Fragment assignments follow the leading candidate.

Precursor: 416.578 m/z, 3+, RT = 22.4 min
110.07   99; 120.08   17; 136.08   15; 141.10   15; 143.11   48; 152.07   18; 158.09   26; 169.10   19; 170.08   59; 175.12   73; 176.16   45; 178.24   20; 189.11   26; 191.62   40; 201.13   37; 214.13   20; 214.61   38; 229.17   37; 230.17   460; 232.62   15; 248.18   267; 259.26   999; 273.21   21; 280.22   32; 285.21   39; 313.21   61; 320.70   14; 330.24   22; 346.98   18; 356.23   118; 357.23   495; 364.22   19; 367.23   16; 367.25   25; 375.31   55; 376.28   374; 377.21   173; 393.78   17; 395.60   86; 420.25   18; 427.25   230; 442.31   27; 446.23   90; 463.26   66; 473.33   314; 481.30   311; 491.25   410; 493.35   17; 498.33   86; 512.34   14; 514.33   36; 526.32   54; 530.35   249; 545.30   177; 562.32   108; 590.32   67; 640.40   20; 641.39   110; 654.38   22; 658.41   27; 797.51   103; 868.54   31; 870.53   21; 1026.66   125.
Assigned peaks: y(1) (376.28); y(2) (473.33); y(3) (530.35); y(4) (658.41); b(1) (377.21); b(2) (491.25); b(3) (590.32); y(3)-18 (512.34); y(4)-18 (640.40); y(4)-17 (641.39); b(2)-64 (427.25); b(3)-64 (526.32); b(4)-64 (654.38); a(2) (463.26); a(3) (562.32); intact tag (230.17)
Leading candidate: (+229.16)-M(+15.99)NVQGPK(+229.16) (firm, 99%)
Molecular formula: C48[13C]8H96N12[15N]2O15S
Calculated mass: 1246.7109 Da
Intensity explained: 40%
Protein's organism: Bacillus subtilis
Observed mass: 1246.712 Da

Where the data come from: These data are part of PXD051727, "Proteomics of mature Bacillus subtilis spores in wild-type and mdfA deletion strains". Sample: Bacillus subtilis PY79. Experimental condition: strain: PY79; material: mature spores; extract: high pH reversed-phase peptide fraction; fraction: 6. Protein cleavage by trypsin. The instrument used was Orbitrap Fusion.